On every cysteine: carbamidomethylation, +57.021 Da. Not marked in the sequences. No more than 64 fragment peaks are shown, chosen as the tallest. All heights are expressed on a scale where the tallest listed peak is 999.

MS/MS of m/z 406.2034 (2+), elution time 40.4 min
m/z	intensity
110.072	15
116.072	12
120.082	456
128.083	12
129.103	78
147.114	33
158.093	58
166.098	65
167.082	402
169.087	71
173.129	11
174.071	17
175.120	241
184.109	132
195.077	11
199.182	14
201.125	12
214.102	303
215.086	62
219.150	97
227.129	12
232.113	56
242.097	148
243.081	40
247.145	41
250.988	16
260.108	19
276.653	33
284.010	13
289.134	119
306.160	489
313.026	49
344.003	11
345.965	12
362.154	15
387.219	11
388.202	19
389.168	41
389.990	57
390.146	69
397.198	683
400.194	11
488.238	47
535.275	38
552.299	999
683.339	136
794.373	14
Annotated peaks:
- 120.082: imm. F
- 158.093: y1-17
- 175.120: y1
- 219.150: int. FV-28
- 232.113: a2
- 242.097: b2-18
- 243.081: b2-17
- 247.145: int. FV
- 260.108: b2
- 276.653: y4^2
- 289.134: y2-17
- 306.160: y2
- 387.219: y3-18
- 388.202: y3-17
- 389.168: b3-18
- 390.146: b3-17
- 397.198: precursor-18^2
- 488.238: b4-18
- 535.275: y4-17
- 552.299: y4
- 683.339: y5
Best candidate: QMFVMR, probable, 95%
PTMs: none | Formula: C35H58N10O8S2 | Monoisotopic mass: 810.3881 Da | Precursor error: +5.2 ppm | Intensity explained: 72% | Bond coverage: 4 of 5 | Protein's organism: Homo sapiens | Observed mass: 810.392 Da | Stretches of unproven order: F3-V4

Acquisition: Taxon: Homo sapiens. Proteolytic enzyme: trypsin. Fragmentation = HCD.